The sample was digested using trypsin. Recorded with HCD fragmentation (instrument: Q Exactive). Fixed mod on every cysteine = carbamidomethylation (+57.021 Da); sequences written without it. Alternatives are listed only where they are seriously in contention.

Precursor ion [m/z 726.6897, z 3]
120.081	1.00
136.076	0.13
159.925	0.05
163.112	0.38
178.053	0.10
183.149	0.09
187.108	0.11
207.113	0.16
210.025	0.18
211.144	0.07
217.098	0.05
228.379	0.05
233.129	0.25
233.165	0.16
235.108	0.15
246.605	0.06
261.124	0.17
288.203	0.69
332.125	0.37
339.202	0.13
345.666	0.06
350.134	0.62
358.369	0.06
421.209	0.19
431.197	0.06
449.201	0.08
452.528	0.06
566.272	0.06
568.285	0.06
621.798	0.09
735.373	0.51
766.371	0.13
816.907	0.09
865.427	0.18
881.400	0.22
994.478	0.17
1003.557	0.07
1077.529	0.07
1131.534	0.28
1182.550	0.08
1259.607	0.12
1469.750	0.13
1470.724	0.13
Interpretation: FSDVPYPLQHIDSFEDIR
Assignment confidence: 99%
Mods: none; Formula: C100H144N24O31; Calculated monoisotopic mass: 2177.0429 Da; Precursor error: +2.0 ppm; Cleavages seen: 11 of 17; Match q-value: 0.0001
Assignments: F immonium = 120.08 | y(2) = 288.20 | b(3) = 350.13 | y(12)++ = 735.37 | b(3)-H2O = 332.13 | y(9) = 1131.53 | internal PY-CO = 233.13 | y(7) = 881.40 | a(4) = 421.21 | y(14)++ = 865.43 | y(8) = 994.48 | internal PY = 261.12 | a(2) = 207.11 | b(2) = 235.11 | y(6) = 766.37 | y(12) = 1469.75 | Y immonium = 136.08 | internal PLQ = 339.20 | y(10) = 1259.61 | internal PL-CO = 183.15 | y(13)++ = 816.91 | y(10)-NH3++ = 621.80 | b(4) = 449.20 | internal PL = 211.14 | b(4)-H2O = 431.20 | y(9)++ = 566.27 | b(2)-H2O = 217.10